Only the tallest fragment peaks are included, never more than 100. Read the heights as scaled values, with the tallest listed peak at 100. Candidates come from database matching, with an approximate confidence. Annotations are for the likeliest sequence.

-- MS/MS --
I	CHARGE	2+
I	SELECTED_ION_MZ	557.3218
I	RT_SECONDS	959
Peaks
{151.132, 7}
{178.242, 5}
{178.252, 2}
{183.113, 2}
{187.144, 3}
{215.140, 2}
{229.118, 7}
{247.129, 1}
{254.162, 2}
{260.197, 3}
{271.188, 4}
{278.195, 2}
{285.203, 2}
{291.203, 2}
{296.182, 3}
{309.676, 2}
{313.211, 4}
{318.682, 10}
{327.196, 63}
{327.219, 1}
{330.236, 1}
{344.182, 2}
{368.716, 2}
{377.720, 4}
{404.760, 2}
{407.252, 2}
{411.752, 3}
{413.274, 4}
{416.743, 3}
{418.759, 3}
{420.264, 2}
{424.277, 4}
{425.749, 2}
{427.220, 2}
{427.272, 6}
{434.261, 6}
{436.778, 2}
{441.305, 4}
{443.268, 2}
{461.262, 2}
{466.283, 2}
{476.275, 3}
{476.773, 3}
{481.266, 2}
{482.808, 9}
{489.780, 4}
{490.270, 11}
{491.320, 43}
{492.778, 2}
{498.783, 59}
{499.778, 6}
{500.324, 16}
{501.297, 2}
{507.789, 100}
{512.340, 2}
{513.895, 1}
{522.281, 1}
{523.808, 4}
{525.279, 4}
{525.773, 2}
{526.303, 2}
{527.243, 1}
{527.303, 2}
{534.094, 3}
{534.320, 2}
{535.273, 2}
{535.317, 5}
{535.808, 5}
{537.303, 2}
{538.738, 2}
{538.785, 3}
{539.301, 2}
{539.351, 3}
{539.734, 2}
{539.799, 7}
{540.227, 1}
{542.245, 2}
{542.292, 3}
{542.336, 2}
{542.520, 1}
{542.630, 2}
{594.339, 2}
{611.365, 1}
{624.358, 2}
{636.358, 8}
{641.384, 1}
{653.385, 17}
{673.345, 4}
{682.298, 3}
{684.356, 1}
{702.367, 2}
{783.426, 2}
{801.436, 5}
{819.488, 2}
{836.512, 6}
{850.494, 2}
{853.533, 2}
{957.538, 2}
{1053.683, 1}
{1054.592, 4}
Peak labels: {"229.118": "y2-H2O", "247.129": "y2", "296.182": "b2-NH3", "313.211": "b2", "318.682": "b5-NH3(2+)", "327.196": "b5(2+)", "344.182": "int TIE", "368.716": "b6-H2O(2+)", "377.720": "b6(2+)", "424.277": "b3-NH3", "425.749": "b7-NH3(2+)", "427.220": "int PDTI", "434.261": "b7(2+)", "441.305": "b3", "461.262": "y4", "489.780": "b8-H2O(2+)", "490.270": "b8-NH3(2+)", "498.783": "b8(2+)", "636.358": "b5-NH3", "653.385": "b5", "673.345": "y6", "783.426": "y7-H2O", "801.436": "y7", "850.494": "b7-NH3", "957.538": "y8"}
Proposed sequence: RRKPDTIEV - very high
Formula: C47H84N16O15 | Monoisotopic mass: 1112.6302 Da | Share of listed intensity explained: 39% | Cleavages seen: 7 of 8 | Neutral mass: 1112.629 Da | Order not fixed by the main ion series: P4-D5

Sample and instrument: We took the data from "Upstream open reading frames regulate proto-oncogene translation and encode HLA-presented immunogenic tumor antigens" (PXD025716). The analysed material came from Homo sapiens. Sample details: material: CD34-enriched hematopoietic progenitor cells from mobilized blood; clinical group: benign (no hematological malignancy); extract: HLA class I peptides (W6/32 immunoaffinity); method: nano-LC-MS/MS, Orbitrap Fusion Lumos, CID, positive. No protease was used to prepare these peptides. How were the ions fragmented? By CID.